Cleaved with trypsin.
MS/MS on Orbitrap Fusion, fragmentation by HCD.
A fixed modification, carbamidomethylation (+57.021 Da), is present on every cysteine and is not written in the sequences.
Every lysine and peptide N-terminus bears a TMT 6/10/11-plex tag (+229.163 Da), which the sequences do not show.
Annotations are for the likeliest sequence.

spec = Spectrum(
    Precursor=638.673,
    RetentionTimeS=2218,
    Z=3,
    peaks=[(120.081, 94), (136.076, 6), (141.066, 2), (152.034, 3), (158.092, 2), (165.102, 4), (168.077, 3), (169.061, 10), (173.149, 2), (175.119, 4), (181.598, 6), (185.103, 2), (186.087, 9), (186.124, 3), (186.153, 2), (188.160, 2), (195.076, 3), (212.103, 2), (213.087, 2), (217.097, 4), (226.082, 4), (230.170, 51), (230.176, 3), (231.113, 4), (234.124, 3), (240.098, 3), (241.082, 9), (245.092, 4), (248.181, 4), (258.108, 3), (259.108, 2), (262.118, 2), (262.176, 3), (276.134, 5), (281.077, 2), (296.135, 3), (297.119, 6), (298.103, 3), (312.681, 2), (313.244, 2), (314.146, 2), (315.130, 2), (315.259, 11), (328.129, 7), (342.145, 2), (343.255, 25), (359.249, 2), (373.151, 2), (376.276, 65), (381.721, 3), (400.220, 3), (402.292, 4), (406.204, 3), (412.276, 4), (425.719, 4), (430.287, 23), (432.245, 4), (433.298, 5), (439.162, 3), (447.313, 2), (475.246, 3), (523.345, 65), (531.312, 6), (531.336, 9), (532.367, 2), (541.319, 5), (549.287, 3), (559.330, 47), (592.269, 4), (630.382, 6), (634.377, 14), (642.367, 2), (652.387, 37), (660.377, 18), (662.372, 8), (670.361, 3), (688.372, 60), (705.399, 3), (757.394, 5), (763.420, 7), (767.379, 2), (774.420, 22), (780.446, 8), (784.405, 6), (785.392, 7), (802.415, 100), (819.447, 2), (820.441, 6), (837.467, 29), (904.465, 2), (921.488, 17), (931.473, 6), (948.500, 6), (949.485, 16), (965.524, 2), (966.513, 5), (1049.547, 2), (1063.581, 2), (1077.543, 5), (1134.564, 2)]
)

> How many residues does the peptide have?
Peptide length = 12 residues.

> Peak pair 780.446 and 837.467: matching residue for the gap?
Spacing 57.021 -> glycine (G), residue mass 57.021.

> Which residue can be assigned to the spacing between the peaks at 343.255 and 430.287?
The step is 87.032; serine (S) has residue mass 87.032 and matches it.

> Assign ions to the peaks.
120.081 is imm F | 158.092 is int(QG-CO) | 186.087 is int(QG) | 230.170 is tag ion | 234.124 is int(NF-CO) | 240.098 is int(QE-H2O) | 258.108 is int(QE) | 262.118 is int(NF) | 262.176 is y2^2+ | 276.134 is int(FQ) | 297.119 is int(GQE-H2O) | 314.146 is int(QGQ) | 315.130 is int(GQE) | 315.259 is a1 | 343.255 is b1 | 359.249 is y1-NH3 | 376.276 is y1 | 381.721 is y4-H2O^2+ | 402.292 is a2 | 412.276 is b2-H2O | 430.287 is b2 | 523.345 is y2 | 531.336 is a3 | 541.319 is b3-H2O | 559.330 is b3 | 634.377 is y3-H2O | 652.387 is y3 | 660.377 is a4 | 670.361 is b4-H2O | 688.372 is b4 | 763.420 is y4-NH3 | 774.420 is a5 | 780.446 is y4 | 784.405 is b5-H2O | 785.392 is b5-NH3 | 802.415 is b5 | 820.441 is y5-NH3 | 837.467 is y5 | 921.488 is a6 | 931.473 is b6-H2O | 948.500 is y6-NH3 | 949.485 is b6 | 965.524 is y6 | 1049.547 is a7 | 1077.543 is b7 | 1134.564 is b8

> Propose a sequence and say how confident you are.
LSEENFQGQEFK - confident

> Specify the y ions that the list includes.
y1, y2, y3, y4, y5 and y6.